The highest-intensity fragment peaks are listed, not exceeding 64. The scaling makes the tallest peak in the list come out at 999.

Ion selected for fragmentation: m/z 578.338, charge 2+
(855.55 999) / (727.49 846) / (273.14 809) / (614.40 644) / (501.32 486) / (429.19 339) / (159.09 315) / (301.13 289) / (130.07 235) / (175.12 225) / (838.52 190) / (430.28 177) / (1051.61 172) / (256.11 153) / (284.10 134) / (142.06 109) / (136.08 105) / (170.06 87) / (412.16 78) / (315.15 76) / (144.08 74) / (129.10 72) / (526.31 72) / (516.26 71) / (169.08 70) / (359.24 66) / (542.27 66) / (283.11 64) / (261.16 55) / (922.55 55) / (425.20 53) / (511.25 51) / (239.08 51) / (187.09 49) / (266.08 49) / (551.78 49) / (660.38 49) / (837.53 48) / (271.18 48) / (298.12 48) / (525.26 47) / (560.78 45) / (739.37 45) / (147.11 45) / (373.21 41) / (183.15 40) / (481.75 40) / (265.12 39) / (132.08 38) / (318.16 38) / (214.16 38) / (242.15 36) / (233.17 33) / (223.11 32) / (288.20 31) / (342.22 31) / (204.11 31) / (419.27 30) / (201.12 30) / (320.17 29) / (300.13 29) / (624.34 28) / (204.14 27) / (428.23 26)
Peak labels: 175.12 -> y1, 288.20 -> y2, 359.24 -> y3, 430.28 -> y4, 501.32 -> y5, 614.40 -> y6, 727.49 -> y7, 855.55 -> y8, 301.13 -> b2, 429.19 -> b3, 542.27 -> b4, 271.18 -> y2-NH3, 342.22 -> y3-NH3, 838.52 -> y8-NH3, 284.10 -> b2-NH3, 412.16 -> b3-NH3, 273.14 -> a2, 214.16 -> internal QL-CO, 242.15 -> internal QL, 315.15 -> internal WQ, 428.23 -> internal WQL, 159.09 -> imm. W
Candidate: NWQLLAAALR
Certainty: secure, 99%
Elemental formula: C53H86N16O13 | Share of listed intensity explained: 70% | Precursor neutral mass: 1154.661 Da

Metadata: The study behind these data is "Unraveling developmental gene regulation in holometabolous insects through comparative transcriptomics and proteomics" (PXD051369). The sample was prepared from Bombyx mori. Proteolysis: trypsin. Instrument used: Orbitrap Exploris 480. Fragmentation used: HCD.